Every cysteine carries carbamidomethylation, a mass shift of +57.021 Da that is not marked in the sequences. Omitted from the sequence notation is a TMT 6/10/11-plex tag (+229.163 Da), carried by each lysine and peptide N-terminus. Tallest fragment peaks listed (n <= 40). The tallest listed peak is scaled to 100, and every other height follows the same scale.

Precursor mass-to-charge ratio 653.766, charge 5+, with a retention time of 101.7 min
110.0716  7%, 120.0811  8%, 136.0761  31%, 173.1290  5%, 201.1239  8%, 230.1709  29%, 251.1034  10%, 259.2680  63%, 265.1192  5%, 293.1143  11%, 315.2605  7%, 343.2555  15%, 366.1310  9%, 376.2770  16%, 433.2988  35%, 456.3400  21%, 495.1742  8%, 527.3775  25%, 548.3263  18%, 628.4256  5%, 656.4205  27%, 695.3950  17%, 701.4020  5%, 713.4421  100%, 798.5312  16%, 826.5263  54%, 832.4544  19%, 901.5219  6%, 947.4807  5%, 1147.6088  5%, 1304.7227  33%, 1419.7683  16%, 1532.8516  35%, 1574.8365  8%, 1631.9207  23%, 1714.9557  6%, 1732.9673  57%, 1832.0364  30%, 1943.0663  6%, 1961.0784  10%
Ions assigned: y1 at 376.2770, y2 at 433.2988, y3 at 548.3263, y4 at 695.3950, y5 at 832.4544, y6 at 947.4807, y8 at 1419.7683, y10 at 1631.9207, y12 at 1832.0364, b1 at 343.2555, b2 at 456.3400, b3 at 527.3775, b4 at 656.4205, b5 at 713.4421, b6 at 826.5263, b10 at 1304.7227, b12 at 1532.8516, b14 at 1732.9673, b16 at 1961.0784, b14-H2O at 1714.9557, b16-H2O at 1943.0663, a1 at 315.2605, a4 at 628.4256, a6 at 798.5312, int. IS-CO at 173.1290, int. IS at 201.1239, int. YE-CO at 265.1192, int. YE at 293.1143, int. SDY at 366.1310, int. SDYE at 495.1742, int. LDKD at 701.4020, immonium H at 110.0716, immonium F at 120.0811, immonium Y at 136.0761, tag ion at 230.1709
Likeliest peptide: LLAEGLISDYEVTVLDKDHFDGK
Chance of being right: 99%
Mods: only the fixed ones; Elemental formula: C140[13C]12H241N30[15N]3O45; Monoisotopic mass: 3263.7898 Da; Intensity explained: 89%; Bonds covered: 19 of 22; From protein: Uncharacterized protein YtbQ (ytbQ, P53560); Protein positions: 16-38; Precursor neutral mass: 3263.794 Da; Residues whose order the peaks leave open: I7-Y10

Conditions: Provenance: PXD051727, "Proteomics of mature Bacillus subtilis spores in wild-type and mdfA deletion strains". Organism: Bacillus subtilis PY79. Conditions of this sample: strain: PY79; material: mature spores; extract: high pH reversed-phase peptide fraction; fraction: 4. Proteolytic enzyme: trypsin. MS used: Orbitrap Fusion.